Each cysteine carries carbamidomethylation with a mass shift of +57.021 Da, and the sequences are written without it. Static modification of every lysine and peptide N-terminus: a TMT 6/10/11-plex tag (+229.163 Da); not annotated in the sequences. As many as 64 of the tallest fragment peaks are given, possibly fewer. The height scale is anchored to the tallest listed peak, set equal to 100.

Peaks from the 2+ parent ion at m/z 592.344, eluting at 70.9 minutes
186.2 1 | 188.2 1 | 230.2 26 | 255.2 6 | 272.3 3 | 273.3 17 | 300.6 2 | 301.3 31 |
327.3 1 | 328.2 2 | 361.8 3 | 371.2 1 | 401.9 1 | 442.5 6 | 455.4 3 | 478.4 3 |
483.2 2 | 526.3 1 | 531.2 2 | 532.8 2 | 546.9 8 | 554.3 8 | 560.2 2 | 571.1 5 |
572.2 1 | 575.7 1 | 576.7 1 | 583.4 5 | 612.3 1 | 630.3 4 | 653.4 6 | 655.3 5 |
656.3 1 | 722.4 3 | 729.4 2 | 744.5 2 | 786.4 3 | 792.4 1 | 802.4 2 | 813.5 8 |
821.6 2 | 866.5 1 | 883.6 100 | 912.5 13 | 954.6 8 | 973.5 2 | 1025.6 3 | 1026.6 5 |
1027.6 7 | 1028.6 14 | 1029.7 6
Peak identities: {"272.3": "y2 +PR", "371.2": "y3 +V", "531.2": "y4 +C", "630.3": "y5 +V", "786.4": "y7 +GV", "883.6": "y8 +P", "442.5": "y8++", "301.3": "b1 +A", "455.4": "b3 +PG", "554.3": "b4 +V", "653.4": "b5 +V", "813.5": "b6 +C", "912.5": "b7 +V", "255.2": "y2-NH3", "273.3": "a1", "583.4": "prec-H2O++"}
Candidates:
1. APGVVCVPR (0.99)
Elemental formula: C49[13C]4H91N14[15N]O13S | Share of listed intensity explained: 63% | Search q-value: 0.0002 | Precursor neutral mass: 1182.673 Da | Residues whose order the peaks leave open: P8-R9

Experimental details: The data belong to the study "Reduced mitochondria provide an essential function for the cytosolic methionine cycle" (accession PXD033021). Sampled organism(s): Paratrimastix pyriformis. Experimental condition: material: cells; tmt channels: differential centrifugation subcellular fractions (LOPIT). Enzymatic digestion was performed using trypsin. Measured on Orbitrap Fusion (CID). Fragment masses are of low resolution, good to about 0.5 m/z.